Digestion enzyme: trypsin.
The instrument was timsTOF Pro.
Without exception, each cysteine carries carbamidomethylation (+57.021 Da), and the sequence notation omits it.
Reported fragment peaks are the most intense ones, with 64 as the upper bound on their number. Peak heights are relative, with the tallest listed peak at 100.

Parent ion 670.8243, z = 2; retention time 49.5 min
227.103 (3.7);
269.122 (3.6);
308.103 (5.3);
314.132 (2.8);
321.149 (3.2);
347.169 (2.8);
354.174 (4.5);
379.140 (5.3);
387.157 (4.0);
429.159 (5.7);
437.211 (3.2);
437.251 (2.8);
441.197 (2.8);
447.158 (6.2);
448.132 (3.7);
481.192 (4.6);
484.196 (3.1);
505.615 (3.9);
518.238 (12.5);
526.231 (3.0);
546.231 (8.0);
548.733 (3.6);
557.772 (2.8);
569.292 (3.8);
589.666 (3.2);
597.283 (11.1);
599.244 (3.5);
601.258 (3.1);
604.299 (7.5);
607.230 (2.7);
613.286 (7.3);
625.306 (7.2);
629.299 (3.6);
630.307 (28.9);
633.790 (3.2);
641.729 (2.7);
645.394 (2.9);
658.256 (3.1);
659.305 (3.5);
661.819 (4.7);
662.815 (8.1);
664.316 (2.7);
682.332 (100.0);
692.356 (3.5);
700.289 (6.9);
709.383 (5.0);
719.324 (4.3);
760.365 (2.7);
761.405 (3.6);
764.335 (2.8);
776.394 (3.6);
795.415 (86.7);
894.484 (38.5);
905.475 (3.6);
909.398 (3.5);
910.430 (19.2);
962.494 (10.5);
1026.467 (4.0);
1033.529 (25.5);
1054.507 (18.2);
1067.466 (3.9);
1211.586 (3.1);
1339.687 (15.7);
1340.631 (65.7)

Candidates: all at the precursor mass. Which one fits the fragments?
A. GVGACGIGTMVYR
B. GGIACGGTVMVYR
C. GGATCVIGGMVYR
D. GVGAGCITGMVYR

GGATCVIGGMVYR, listed as C.

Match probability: 0.99
Fragment annotation: b4-H2O (269.122) | b5-H2O (429.159) | y3 (437.251) | b5 (447.158) | a6 (518.238) | b6 (546.231) | y5 (625.306) | y12-NH3^2 (633.790) | p-H2O^2 (661.819) | y6 (682.332) | y7 (795.415) | y8 (894.484) | y9 (1054.507) | p (1340.631)